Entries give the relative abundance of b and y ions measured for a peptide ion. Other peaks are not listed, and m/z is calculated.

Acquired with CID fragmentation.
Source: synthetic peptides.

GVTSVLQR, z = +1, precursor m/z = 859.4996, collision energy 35
258.14 | 14 = b3
303.18 | 22 = y2
345.18 | 17 = b4
416.26 | 100 = y3
444.25 | 43 = b5
515.33 | 69 = y4
557.33 | 57 = b6
602.36 | 97 = y5
685.39 | 40 = b7
703.41 | 38 = y6
802.48 | 8 = y7

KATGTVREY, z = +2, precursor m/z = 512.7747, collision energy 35
179.61 | 2 = b4++
182.08 | 7 = y1
200.14 | 12 = b2
230.13 | 2 = b5++
283.65 | 4 = y4++
334.17 | 8 = y5++
358.21 | 6 = b4
362.68 | 11 = y6++
413.21 | 33 = y7++
422.24 | 70 = b8++
459.26 | 11 = b5
467.22 | 10 = y3
558.32 | 20 = b6
566.29 | 14 = y4
667.34 | 4 = y5
724.36 | 38 = y6
825.41 | 100 = y7
843.47 | 8 = b8
896.45 | 70 = y8

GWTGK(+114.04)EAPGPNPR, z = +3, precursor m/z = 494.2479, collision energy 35
175.12 | 1 = y1
242.14 | 11 = y4++
244.11 | 15 = b2
270.65 | 1 = y5++
272.17 | 1 = y2
319.17 | 100 = y6++
345.16 | 6 = b3
354.69 | 13 = y7++
386.21 | 2 = y3
402.18 | 2 = b4
419.21 | 3 = y8++
422.70 | 48 = b7++
471.23 | 8 = b8++
483.27 | 18 = y4
499.74 | 2 = b9++
540.29 | 11 = y5
568.79 | 26 = y10++
605.29 | 3 = b11++
619.32 | 86 = y11++
637.34 | 56 = y6
644.32 | 3 = b5
653.81 | 2 = b12++
708.38 | 1 = y7
712.36 | 1 = y12++
773.36 | 3 = b6
844.39 | 15 = b7

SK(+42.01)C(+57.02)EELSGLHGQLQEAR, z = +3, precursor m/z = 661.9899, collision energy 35
246.16 | 2 = y2
258.14 | 8 = b2
418.18 | 5 = b3
469.74 | 2 = y8++
547.22 | 2 = b4
554.80 | 5 = y10++
592.27 | 3 = b10++
598.31 | 12 = y11++
616.34 | 2 = y5
654.85 | 8 = y12++
719.38 | 8 = y13++
783.90 | 13 = y14++
789.34 | 2 = b6
801.42 | 4 = y7
863.91 | 100 = y15++
869.91 | 2 = b15++
876.38 | 1 = b7
938.48 | 2 = y8

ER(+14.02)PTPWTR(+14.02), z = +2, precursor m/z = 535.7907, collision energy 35
189.13 | 5 = y1
287.16 | 1 = y4++
300.17 | 6 = b2
386.21 | 3 = y6++
471.27 | 100 = y7++
476.26 | 1 = y3
498.27 | 4 = b4
573.31 | 8 = y4
674.36 | 2 = y5
771.41 | 37 = y6
781.40 | 5 = b6
882.45 | 8 = b7

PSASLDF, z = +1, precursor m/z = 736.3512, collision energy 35
256.13 | 4 = b3
281.11 | 3 = y2
343.16 | 9 = b4
394.20 | 2 = y3
456.25 | 22 = b5
481.23 | 3 = y4
552.27 | 6 = y5
571.27 | 100 = b6
639.30 | 3 = y6

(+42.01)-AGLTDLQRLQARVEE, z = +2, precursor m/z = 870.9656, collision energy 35
284.16 | 4 = b3
385.21 | 3 = b4
449.24 | 1 = b8++
500.24 | 5 = b5
532.27 | 4 = y4
564.81 | 1 = y9++
603.31 | 11 = y5
605.33 | 1 = b11++
613.32 | 3 = b6
621.35 | 100 = y10++
678.87 | 7 = y11++
683.38 | 22 = b12++
729.39 | 2 = y12++
731.37 | 8 = y6
732.92 | 9 = b13++
741.38 | 1 = b7
785.93 | 2 = y13++
797.44 | 47 = b14++
814.44 | 5 = y14++
844.45 | 16 = y7
897.48 | 8 = b8
1010.56 | 7 = b9
1138.62 | 11 = b10
1209.66 | 6 = b11

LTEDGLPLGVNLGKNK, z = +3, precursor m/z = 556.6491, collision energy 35
215.14 | 9 = b2
261.16 | 6 = y2
337.20 | 8 = y6++
344.18 | 2 = b3
386.74 | 2 = y7++
389.25 | 2 = y3
415.25 | 8 = y8++
446.27 | 2 = y4
459.21 | 4 = b4
471.79 | 4 = y9++
516.23 | 3 = b5
520.32 | 12 = y10++
576.86 | 3 = y11++
605.37 | 10 = y12++
629.31 | 5 = b6
662.88 | 23 = y13++
673.40 | 16 = y6
704.40 | 3 = b14++
726.37 | 5 = b7
727.40 | 100 = y14++
761.42 | 3 = b15++
772.47 | 2 = y7
777.93 | 24 = y15++
829.49 | 4 = y8
839.45 | 1 = b8
896.47 | 9 = b9
995.54 | 9 = b10
1039.63 | 2 = y10

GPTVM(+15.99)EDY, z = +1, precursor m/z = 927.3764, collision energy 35
355.20 | 3 = b4
426.15 | 3 = y3
502.23 | 19 = b5
573.19 | 72 = y4
631.28 | 39 = b6
672.25 | 14 = y5
746.30 | 100 = b7
773.30 | 4 = y6
870.35 | 10 = y7

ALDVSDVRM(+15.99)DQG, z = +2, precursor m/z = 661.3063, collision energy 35
204.10 | 2 = y2
300.16 | 35 = b3
319.12 | 2 = y3
399.22 | 20 = b4
462.20 | 3 = y8++
466.16 | 7 = y4
486.26 | 13 = b5
502.25 | 2 = b9++
511.73 | 5 = y9++
559.76 | 18 = b10++
569.25 | 26 = y10++
601.28 | 17 = b6
622.26 | 54 = y5
623.79 | 78 = b11++
625.79 | 4 = y11++
700.35 | 28 = b7
721.33 | 28 = y6
836.36 | 41 = y7
856.45 | 16 = b8
923.39 | 100 = y8
1003.49 | 8 = b9
1022.46 | 17 = y9
1118.51 | 19 = b10
1137.48 | 21 = y10

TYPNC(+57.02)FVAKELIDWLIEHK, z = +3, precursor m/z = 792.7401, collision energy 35
265.12 | 2 = b2
526.30 | 2 = y4
776.38 | 2 = b13++
825.46 | 4 = y6
940.49 | 4 = y7
951.00 | 4 = y15++
1008.02 | 4 = y16++
1056.55 | 100 = y17++

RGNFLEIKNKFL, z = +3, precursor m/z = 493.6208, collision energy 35
279.17 | 21 = y2
294.67 | 7 = b5++
325.21 | 11 = y5++
328.17 | 11 = b3
359.19 | 10 = b6++
381.75 | 62 = y6++
407.27 | 6 = y3
446.27 | 7 = y7++
475.24 | 73 = b4
479.78 | 5 = b8++
502.81 | 2 = y8++
521.31 | 19 = y4
536.80 | 7 = b9++
576.34 | 2 = y9++
588.33 | 33 = b5
600.85 | 100 = b10++
633.37 | 4 = y10++
649.40 | 31 = y5
661.88 | 5 = y11++
674.38 | 37 = b11++
717.37 | 94 = b6
762.49 | 17 = y6
830.45 | 26 = b7
891.53 | 14 = y7
958.55 | 9 = b8